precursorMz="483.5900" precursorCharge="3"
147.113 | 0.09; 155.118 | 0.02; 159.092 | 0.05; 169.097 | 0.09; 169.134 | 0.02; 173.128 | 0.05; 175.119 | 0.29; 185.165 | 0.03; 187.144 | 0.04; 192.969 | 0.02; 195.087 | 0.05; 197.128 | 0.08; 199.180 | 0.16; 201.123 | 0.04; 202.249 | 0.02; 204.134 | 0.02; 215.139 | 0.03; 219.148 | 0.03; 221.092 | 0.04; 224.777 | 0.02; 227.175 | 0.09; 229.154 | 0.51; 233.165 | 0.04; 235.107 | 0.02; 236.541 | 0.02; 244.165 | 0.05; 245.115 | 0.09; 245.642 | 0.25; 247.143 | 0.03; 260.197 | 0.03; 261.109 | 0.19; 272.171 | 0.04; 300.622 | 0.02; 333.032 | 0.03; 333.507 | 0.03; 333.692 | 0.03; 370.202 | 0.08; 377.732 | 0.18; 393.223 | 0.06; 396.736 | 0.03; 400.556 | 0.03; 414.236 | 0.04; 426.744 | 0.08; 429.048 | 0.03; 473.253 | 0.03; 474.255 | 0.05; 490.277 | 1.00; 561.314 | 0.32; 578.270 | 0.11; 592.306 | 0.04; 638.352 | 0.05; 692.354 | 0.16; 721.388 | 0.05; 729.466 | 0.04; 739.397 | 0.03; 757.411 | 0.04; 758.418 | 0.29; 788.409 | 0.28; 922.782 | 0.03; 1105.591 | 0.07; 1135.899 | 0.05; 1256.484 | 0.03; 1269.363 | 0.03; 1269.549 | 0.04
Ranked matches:
1) EIKDGITMAPAFR	0.90
Monoisotopic mass: 1447.7493 Da
Mass error: -0.8 ppm
Intensity explained: 40%
Bonds covered: 5 of 12
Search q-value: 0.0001
From protein: Fibronectin type III and SPRY domain-containing protein 1 (Fsd1, Q7TPM6)
Location: 119-131
Protein's organism: Mus musculus
Precursor neutral mass: 1447.748 Da
Fragment assignments:
m/z 490.277: y4
m/z 561.314: y5
m/z 175.119: y1
m/z 245.642: y4^2
m/z 692.354: y6
m/z 370.202: b7-H2O^2
m/z 393.223: y3
m/z 638.352: b6-H2O
m/z 414.236: internal-IKDG
m/z 757.411: b7
m/z 473.253: y4-NH3
m/z 739.397: b7-H2O
m/z 215.139: a2

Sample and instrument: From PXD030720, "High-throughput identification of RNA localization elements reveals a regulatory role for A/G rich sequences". The sample analysed here came from Mus musculus. Enzyme used for proteolysis: trypsin. Source instrument: Q Exactive HF. These are deconvoluted peaks, so an ion of higher charge, the precursor included, can appear at its 1+ m/z.